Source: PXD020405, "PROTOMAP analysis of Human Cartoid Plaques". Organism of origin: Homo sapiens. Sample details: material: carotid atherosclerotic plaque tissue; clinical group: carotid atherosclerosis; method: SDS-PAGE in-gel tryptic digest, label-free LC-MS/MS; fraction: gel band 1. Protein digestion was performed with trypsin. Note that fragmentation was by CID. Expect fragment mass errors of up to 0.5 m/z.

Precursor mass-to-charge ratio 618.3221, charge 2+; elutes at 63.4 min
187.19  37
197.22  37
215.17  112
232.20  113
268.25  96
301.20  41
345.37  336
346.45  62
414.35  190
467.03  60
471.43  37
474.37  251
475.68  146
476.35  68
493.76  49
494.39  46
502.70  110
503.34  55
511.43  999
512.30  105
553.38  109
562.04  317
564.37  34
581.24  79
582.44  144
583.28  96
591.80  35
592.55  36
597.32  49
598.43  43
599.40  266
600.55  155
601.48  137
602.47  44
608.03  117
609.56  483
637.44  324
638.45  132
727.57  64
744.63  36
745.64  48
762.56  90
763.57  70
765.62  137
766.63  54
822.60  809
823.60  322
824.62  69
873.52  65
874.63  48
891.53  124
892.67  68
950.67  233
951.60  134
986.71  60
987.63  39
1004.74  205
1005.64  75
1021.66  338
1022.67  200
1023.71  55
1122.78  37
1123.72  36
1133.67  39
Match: not identified
Measured neutral mass: 1234.630 Da